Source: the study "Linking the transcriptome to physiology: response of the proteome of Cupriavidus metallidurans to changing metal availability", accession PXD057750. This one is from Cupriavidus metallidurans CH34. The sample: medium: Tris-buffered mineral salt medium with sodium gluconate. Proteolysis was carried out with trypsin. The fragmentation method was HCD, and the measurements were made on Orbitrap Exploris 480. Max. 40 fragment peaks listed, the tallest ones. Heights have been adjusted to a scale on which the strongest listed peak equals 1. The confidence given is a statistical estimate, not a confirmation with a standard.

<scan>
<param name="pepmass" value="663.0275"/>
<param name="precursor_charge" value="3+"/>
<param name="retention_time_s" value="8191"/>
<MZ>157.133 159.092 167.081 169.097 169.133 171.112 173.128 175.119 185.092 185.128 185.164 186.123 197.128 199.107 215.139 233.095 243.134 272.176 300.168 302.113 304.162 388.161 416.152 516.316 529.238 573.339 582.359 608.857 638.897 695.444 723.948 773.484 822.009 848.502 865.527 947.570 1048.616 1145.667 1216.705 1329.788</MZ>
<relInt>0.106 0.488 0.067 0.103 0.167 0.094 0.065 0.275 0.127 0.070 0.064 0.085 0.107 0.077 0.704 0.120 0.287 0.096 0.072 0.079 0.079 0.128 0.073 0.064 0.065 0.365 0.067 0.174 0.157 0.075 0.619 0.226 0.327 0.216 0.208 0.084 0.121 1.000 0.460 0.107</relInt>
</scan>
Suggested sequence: LEGGDWLAPTVK[Carbamidomethyl]FLVER
Confidence in the match: 0.75
Close rivals: anything else (confidence 0.25)
Measured neutral mass: 1986.061 Da
What each peak is:
175.119  y1
304.162  y2
516.316  y4
848.502  y6
947.570  y7
1048.616  y8
1145.667  y9
573.339  y9(2+)
1216.705  y10
608.857  y10(2+)
1329.788  y11
243.134  b2
215.139  a2
157.133  LA-28 internal
169.097  AP internal
171.112  PT-28 internal
185.128  LA internal
199.107  PT internal
302.113  DW internal
159.092  immonium W